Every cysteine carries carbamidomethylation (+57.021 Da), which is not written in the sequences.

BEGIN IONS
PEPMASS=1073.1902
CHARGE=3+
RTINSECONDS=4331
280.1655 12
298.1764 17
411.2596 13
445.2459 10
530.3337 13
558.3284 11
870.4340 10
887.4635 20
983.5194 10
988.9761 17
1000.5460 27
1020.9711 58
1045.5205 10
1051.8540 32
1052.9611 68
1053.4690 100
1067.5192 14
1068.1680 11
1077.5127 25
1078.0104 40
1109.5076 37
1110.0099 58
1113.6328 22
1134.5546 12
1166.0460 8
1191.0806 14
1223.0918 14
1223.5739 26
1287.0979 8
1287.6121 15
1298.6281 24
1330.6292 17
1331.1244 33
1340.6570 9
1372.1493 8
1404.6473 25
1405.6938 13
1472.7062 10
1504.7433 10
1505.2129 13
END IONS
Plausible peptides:
1. LPSLFSQNIIPEYGM[+15.9949]FQGM[+15.9949]R[+14.0157]GGGAFPGGSR (confidence 0.80)
2. LPSLFSQNIIPEYGM[+15.9949]FQGM[+15.9949]RGGGAFPGGSR[+14.0157] (confidence 0.10)
The fragments leave the site open.
Source protein: A-kinase anchor protein 8-like (AKAP8L, Q9ULX6); Protein positions: 218-247; Organism: Homo sapiens; Observed mass: 3216.549 Da
Marked peaks for the first candidate: 280.1655 -> b3-H2O; 298.1764 -> b3; 411.2596 -> b4; 445.2459 -> internal-PSLF; 530.3337 -> a5; 558.3284 -> b5; 870.4340 -> b8-NH3; 887.4635 -> b8; 983.5194 -> b9-NH3; 1000.5460 -> b9; 1020.9711 -> y20-CH4SO²⁺; 1051.8540 -> parent-CH4SO³⁺; 1052.9611 -> y20²⁺; 1053.4690 -> y20²⁺ M+1; 1067.5192 -> parent-NH3³⁺; 1077.5127 -> y21-CH4SO²⁺; 1078.0104 -> y21-CH4SO²⁺ M+1; 1109.5076 -> y21²⁺; 1110.0099 -> y21²⁺ M+1; 1113.6328 -> b10; 1166.0460 -> y22²⁺; 1191.0806 -> y23-CH4SO²⁺; 1223.0918 -> y23²⁺; 1287.0979 -> y24²⁺; 1298.6281 -> y25-CH4SO²⁺; 1330.6292 -> y25²⁺; 1331.1244 -> y25²⁺ M+1

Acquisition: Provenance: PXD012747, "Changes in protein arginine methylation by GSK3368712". The analysed material came from Homo sapiens. Digest: trypsin. Which fragmentation method? HCD.